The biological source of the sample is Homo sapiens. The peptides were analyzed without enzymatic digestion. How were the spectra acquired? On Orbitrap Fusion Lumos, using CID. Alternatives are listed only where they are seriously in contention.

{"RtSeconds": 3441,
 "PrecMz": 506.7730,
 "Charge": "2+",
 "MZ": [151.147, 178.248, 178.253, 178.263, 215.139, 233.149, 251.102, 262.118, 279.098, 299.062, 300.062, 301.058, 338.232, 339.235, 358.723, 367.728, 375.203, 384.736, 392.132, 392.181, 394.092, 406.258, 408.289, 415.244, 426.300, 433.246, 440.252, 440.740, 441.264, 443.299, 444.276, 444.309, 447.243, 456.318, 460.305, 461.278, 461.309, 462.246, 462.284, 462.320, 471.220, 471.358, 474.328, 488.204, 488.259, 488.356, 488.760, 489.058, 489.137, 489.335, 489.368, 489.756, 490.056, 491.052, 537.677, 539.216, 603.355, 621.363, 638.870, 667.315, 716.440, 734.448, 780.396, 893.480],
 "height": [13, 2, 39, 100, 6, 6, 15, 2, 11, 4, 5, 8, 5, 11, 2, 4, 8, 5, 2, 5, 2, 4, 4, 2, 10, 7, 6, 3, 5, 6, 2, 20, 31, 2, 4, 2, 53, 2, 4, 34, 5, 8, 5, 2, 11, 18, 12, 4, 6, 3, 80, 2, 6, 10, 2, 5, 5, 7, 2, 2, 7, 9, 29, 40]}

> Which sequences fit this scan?
DYLM[+15.9949]KILT
Match confidence: 99%

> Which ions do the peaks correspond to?
893.480	b7
447.243	b7²⁺
780.396	b6
251.102	a2
279.098	b2
734.448	y6
716.440	y6-H2O
621.363	y5
233.149	y2
215.139	y2-H2O
440.252	y7-H2O²⁺
539.216	b4
603.355	y5-H2O
474.328	y4
392.181	b3
367.728	y6²⁺
667.315	b5
456.318	y4-H2O
358.723	y6-H2O²⁺

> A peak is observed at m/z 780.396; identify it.
mz=780.396; ion=b6; description=the first 6 residues (DYLMKI), charge 1+